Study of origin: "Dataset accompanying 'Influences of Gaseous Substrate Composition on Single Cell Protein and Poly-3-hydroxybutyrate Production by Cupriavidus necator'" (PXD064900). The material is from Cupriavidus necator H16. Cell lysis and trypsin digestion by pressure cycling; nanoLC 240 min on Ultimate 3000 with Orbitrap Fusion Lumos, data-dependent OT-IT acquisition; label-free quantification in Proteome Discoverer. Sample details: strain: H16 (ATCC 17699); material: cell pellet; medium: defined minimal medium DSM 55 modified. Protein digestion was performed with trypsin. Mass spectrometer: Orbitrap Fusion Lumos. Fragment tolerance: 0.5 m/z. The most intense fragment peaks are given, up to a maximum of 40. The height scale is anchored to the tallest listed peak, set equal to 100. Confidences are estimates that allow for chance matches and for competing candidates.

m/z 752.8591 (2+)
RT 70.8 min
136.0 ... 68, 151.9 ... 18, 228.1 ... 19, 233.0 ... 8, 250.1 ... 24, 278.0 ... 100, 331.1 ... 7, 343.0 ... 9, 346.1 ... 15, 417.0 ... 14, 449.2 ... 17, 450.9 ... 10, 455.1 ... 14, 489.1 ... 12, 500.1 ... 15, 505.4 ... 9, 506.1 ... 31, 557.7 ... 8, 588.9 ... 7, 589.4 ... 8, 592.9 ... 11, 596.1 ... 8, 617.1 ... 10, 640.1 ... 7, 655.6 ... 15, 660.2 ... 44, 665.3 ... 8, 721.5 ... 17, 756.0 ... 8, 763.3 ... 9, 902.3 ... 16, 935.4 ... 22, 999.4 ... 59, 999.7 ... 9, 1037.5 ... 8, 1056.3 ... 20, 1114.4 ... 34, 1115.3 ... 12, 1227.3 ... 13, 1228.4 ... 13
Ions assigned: 449.2 is y4 | 660.2 is y6 +PN | 902.3 is y8 +NK | 999.4 is y9 +P | 500.1 is y9^2+ | 1114.4 is y10 +D | 557.7 is y10^2+ | 278.0 is b2 +YN | 506.1 is b4 +LD | 1056.3 is b9 | 489.1 is b4-NH3 | 250.1 is a2 | 1115.3 is y10 isotope
Best candidate: YNLDPNKPNPM[+15.9949]SV
Conf.: firm
Also possible: none
Elemental formula: C65H101N17O22S
Intensity explained: 52%
From protein: Pyruvate dehydrogenase E1 component (pdhA, Q59097)
Position in protein: 883-895
Order not shown by the fragments: Y1-N2, N6-K7, P8-N9, P10-V13